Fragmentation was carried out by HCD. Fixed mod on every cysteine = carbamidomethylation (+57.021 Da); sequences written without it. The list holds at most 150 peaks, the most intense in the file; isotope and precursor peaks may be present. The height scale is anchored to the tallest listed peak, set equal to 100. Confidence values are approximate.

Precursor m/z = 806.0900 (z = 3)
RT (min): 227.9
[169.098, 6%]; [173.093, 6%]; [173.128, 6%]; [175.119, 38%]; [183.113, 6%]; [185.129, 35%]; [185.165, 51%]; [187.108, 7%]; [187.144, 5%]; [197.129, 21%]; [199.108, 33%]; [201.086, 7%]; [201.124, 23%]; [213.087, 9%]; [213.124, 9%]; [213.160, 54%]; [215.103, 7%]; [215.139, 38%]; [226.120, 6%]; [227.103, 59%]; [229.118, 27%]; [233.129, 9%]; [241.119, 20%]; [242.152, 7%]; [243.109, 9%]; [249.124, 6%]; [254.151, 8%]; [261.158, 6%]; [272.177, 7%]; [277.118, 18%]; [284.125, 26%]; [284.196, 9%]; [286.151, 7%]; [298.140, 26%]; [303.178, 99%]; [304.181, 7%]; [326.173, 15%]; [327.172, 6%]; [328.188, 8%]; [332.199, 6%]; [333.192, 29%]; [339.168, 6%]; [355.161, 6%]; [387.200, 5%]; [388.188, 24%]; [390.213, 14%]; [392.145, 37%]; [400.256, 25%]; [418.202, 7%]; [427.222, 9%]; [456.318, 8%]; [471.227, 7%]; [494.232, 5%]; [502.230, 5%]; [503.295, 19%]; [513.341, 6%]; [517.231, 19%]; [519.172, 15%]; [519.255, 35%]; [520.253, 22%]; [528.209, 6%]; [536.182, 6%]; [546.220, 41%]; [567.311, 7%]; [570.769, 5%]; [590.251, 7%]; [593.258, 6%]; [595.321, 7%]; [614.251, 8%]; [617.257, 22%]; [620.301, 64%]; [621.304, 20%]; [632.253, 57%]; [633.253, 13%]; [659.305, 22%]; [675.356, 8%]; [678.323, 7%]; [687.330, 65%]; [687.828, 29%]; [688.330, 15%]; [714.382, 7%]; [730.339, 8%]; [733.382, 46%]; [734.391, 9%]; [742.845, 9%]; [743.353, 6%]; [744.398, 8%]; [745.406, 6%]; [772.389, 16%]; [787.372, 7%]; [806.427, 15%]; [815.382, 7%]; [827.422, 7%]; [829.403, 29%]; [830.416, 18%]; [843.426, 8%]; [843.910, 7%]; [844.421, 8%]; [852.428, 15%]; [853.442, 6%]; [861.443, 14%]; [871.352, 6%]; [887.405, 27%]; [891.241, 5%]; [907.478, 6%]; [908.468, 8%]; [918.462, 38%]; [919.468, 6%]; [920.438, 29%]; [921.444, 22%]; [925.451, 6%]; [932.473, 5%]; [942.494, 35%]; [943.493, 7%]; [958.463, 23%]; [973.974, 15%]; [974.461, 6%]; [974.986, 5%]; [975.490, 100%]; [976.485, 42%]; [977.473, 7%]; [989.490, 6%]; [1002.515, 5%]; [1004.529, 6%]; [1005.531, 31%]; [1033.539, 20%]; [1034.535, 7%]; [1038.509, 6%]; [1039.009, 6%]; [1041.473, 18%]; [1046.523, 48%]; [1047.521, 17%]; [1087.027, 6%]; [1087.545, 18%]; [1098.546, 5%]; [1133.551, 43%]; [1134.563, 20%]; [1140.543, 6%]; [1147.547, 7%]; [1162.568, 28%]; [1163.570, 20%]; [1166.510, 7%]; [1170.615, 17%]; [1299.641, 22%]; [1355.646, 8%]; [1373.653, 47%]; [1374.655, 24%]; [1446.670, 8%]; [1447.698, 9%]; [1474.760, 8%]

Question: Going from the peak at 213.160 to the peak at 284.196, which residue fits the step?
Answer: gap=71.036; residue=alanine (A); residue mass=71.037

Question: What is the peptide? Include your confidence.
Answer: IVAPDAFDIIDLSAGGQLTTDQR (0.90)

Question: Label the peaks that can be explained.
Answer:
m/z 175.119: y1
m/z 185.165: a2
m/z 213.160: b2
m/z 243.109: internal GGQ
m/z 284.125: internal APD
m/z 284.196: b3
m/z 286.151: y2-NH3
m/z 303.178: y2
m/z 304.181: y2+i
m/z 355.161: internal APDA
m/z 418.202: y3
m/z 502.230: y4-NH3
m/z 519.255: y4
m/z 546.220: internal PDAFD
m/z 567.311: b6
m/z 620.301: y5
m/z 621.304: y5+i
m/z 659.305: internal PDAFDI
m/z 714.382: b7
m/z 733.382: y6
m/z 734.391: y6+i
m/z 829.403: b8
m/z 843.426: y7-H2O
m/z 844.421: y7-NH3
m/z 861.443: y7
m/z 918.462: y8
m/z 919.468: y8+i
m/z 942.494: b9
m/z 943.493: b9+i
m/z 958.463: y9-NH3
m/z 975.490: y9
m/z 976.485: y9+i
m/z 1046.523: y10
m/z 1047.521: y10+i
m/z 1133.551: y11
m/z 1134.563: y11+i
m/z 1170.615: b11
m/z 1474.760: y14

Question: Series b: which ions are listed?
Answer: b2, b3, b6, b7, b8, b9 and b11.

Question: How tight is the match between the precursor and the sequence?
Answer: theoretical_mz=806.0833; error=+8.3 ppm.